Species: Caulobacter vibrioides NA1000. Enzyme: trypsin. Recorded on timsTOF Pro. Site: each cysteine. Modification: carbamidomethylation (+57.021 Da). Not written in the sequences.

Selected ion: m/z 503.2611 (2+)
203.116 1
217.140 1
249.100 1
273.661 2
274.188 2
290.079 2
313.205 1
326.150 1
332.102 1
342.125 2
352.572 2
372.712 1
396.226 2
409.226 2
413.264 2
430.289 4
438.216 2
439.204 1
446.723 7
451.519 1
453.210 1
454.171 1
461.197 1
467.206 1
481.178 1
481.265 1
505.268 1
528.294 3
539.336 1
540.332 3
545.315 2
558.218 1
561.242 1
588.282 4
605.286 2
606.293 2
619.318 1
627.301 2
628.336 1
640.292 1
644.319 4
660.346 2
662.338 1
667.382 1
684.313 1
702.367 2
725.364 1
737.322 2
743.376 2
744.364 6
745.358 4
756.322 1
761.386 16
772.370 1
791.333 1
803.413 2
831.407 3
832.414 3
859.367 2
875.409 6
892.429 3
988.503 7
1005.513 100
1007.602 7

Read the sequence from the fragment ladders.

Taking the precursor at m/z 503.2611 with its charge of 2+, we get a neutral mass of 1004.508 Da.

Starting from water plus a proton (19.018), the y series reads from the C-terminus:
y? 430.289: +411.271 = a stretch that the mass alone does not identify
y? 545.315: +115.026 = D
y? 660.346: +115.031 = D
y? 761.386: +101.040 = T
y? 892.429: +131.043 = M
The whole peptide (MH+) lies 113.09 above the last y ion, matching L/I

b series read N-terminus first; origin at a proton (1.007):
b? 461.197: +460.190 = a stretch that the mass alone does not identify
b? 831.407: +370.210 = a stretch that the mass alone does not identify
Step from the final b ion to the whole peptide (MH+ - H2O): 156.10 = R

The complement of y 430.289 lies 255.17 from b 831.407: tentatively R + V, order unknown

So far the sequence reads LMTDD[255.17]R, with masses in place of the unread parts. L stands for leucine or isoleucine, which have the same mass.

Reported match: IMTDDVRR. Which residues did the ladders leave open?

- VR: calculated 255.170, observed 255.17
The whole peptide comes to 1004.507 Da, against 1004.508 measured.

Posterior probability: 99%
Interpreted peaks: 217.140 -> a2; 413.264 -> y3-NH3; 430.289 -> y3; 446.723 -> y7²⁺; 461.197 -> b4; 528.294 -> y4-NH3; 545.315 -> y4; 558.218 -> b5-H2O; 660.346 -> y5; 743.376 -> y6-H2O; 744.364 -> y6-NH3; 761.386 -> y6; 803.413 -> a7; 831.407 -> b7; 875.409 -> y7-NH3; 892.429 -> y7; 1005.513 -> p